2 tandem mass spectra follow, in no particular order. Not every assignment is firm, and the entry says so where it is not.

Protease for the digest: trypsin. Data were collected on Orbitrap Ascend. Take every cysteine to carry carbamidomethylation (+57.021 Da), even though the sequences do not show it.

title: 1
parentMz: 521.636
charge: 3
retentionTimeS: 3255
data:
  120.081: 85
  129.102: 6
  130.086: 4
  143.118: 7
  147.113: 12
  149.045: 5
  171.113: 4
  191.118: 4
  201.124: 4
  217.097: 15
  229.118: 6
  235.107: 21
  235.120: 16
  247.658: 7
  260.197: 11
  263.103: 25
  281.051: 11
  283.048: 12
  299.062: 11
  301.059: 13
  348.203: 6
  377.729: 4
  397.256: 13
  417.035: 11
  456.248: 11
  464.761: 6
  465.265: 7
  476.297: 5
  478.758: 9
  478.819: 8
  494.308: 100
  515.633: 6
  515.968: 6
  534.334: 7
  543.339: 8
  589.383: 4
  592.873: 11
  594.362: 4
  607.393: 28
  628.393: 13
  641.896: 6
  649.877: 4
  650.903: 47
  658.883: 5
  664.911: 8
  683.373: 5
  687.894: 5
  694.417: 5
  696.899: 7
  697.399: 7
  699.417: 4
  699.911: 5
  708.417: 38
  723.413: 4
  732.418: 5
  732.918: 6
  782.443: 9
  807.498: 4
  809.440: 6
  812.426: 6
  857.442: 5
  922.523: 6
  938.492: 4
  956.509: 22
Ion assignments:
imm F: 120.081
y1-H2O: 129.102
y1-NH3: 130.086
y1: 147.113
y2: 260.197
b8++: 478.758
p-H2O+++: 515.633
p-H2O+++ 13C: 515.968
y6: 694.417
y7: 807.498
b8-H2O: 938.492
b8: 956.509
Rank 1: TYTKVYLSSFLIK
Probability: 0.75
Other possibilities: TVSIVVTGPGSAPHLK, 0.10
Neutral mass: 1561.886 Da

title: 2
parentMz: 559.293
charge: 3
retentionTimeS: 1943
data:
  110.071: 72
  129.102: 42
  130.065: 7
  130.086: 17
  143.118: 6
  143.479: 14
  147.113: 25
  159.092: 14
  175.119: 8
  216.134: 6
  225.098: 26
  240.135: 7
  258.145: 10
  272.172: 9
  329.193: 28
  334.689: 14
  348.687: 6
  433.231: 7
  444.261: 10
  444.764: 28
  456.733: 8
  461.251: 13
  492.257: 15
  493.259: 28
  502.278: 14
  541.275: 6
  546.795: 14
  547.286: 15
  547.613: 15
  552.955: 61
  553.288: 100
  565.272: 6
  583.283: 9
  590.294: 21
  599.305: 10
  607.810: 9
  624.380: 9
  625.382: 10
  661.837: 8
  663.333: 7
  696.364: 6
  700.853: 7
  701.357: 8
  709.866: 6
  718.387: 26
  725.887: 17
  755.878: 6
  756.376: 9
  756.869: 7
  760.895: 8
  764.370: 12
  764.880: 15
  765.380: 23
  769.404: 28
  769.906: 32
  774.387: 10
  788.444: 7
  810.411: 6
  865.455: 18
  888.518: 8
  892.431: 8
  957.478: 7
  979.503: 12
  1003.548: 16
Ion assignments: no assignments
Rank 1: no reliable match
Neutral mass: 1674.857 Da